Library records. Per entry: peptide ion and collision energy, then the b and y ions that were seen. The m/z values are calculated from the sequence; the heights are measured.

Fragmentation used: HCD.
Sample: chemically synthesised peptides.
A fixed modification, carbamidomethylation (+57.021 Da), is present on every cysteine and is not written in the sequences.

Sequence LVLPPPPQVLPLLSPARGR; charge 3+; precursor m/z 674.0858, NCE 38
175.12 3 [y1]
213.16 36 [b2]
232.14 2 [y2]
322.19 1 [y6²⁺]
326.24 2 [b3]
483.80 11 [y9²⁺]
540.34 8 [y10²⁺]
556.33 4 [y5]
589.87 12 [y11²⁺]
643.36 4 [y6]
653.90 9 [y12²⁺]
702.43 61 [y13²⁺]
750.95 100 [y14²⁺]
756.45 2 [y7]
799.48 63 [y15²⁺]
848.01 34 [y16²⁺]
904.55 3 [y17²⁺]
923.57 1 [b18²⁺]
966.58 14 [y9]
1079.67 4 [y10]
1178.74 2 [y11]
1306.80 1 [y12]
1403.85 5 [y13]
1500.90 6 [y14]
1597.95 1 [y15]

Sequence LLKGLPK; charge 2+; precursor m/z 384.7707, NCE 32
147.11 14 [y1]
227.18 8 [b2]
244.17 100 [y2]
271.69 9 [y5²⁺]
328.23 10 [y6²⁺]
355.27 1 [b3]
357.25 7 [y3]
412.29 17 [b4]
414.27 40 [y4]
525.38 15 [b5]
542.37 78 [y5]
655.45 33 [y6]

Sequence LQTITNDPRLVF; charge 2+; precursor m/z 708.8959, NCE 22
166.09 9 [y1]
242.15 100 [b2]
265.15 6 [y2]
343.20 44 [b3]
456.28 16 [b4]
481.26 2 [y8²⁺]
520.28 1 [b9²⁺]
557.33 7 [b5]
576.82 14 [b10²⁺]
588.32 15 [y10²⁺]
626.36 56 [b11²⁺]
631.39 95 [y5]
652.35 15 [y11²⁺]
671.37 4 [b6]
746.42 14 [y6]
786.40 31 [b7]
860.46 22 [y7]
961.51 75 [y8]
1074.59 32 [y9]
1152.64 5 [b10]
1175.64 93 [y10]
1251.71 2 [b11]

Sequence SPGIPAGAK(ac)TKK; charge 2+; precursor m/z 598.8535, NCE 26
147.11 2 [y1]
185.09 2 [b2]
242.11 20 [b3]
355.20 36 [b4]
421.76 11 [y8²⁺]
478.30 1 [y9²⁺]
506.81 4 [y10²⁺]
555.34 4 [y11²⁺]
674.42 2 [y6]
745.46 2 [y7]
842.51 100 [y8]
1012.61 3 [y10]

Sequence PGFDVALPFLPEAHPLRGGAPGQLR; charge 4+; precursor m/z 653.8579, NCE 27
155.08 2 [b2]
302.15 2 [b3]
417.18 8 [b4]
443.92 1 [y13³⁺]
516.25 5 [b5]
519.29 38 [y15³⁺]
556.98 7 [y16³⁺]
561.33 7 [y11²⁺]
587.28 9 [b6]
629.86 5 [y12²⁺]
638.35 31 [y18³⁺]
639.01 13 [b18³⁺]
665.38 6 [y13²⁺]
676.05 6 [y19³⁺]
699.73 3 [y20³⁺]
700.37 21 [b7]
729.90 4 [y14²⁺]
732.75 1 [y21³⁺]
778.43 100 [y15²⁺]
834.97 8 [y16²⁺]
908.50 5 [y17²⁺]
944.49 16 [b9]
957.03 17 [y18²⁺]
958.01 7 [b18²⁺]
1057.57 4 [b10]

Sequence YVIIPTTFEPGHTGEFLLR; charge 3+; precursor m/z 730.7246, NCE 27
175.12 2 [y1]
263.14 41 [b2]
376.22 39 [b3]
489.31 5 [b4]
548.36 1 [y4]
563.80 6 [y10²⁺]
701.86 2 [y12²⁺]
734.42 2 [y6]
752.38 4 [y13²⁺]
802.91 3 [y14²⁺]
835.47 3 [y7]
851.43 100 [y15²⁺]
907.98 15 [y16²⁺]
964.52 11 [y17²⁺]
1126.60 17 [y10]
1255.64 2 [y11]